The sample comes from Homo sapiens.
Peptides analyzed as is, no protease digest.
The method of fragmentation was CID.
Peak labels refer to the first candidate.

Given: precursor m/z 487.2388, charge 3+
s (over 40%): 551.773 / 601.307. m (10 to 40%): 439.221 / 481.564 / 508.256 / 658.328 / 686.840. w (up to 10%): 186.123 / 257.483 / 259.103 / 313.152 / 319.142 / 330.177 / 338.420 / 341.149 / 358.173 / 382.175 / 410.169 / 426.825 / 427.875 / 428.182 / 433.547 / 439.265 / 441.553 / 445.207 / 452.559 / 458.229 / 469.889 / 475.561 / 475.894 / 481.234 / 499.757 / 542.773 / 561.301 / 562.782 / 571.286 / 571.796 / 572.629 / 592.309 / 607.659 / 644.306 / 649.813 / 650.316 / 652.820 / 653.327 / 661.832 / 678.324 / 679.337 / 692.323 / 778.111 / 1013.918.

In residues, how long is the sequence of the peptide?
Number of residues: 13.

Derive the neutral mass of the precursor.
Subtract 1.00728 from the m/z and multiply the result by 3: 1458.695 Da.

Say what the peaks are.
[(259.103, "b3"), (319.142, "y2"), (330.177, "a4"), (341.149, "b4-NH3"), (358.173, "b4"), (428.182, "b5-NH3"), (439.221, "y11³⁺"), (445.207, "b5"), (458.229, "y12³⁺"), (481.234, "p-H2O³⁺"), (481.564, "p-NH3³⁺"), (508.256, "y8²⁺"), (542.773, "y9-H2O²⁺"), (551.773, "y9²⁺"), (571.286, "b11²⁺"), (601.307, "y10²⁺"), (644.306, "b12-NH3²⁺"), (649.813, "y11-NH3²⁺"), (650.316, "y11-NH3²⁺ iso1"), (652.820, "b12²⁺"), (658.328, "y11²⁺"), (678.324, "y12-NH3²⁺"), (686.840, "y12²⁺")]

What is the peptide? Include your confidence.
SGNVSPGTRREYH
Estimated confidence: firm, 99%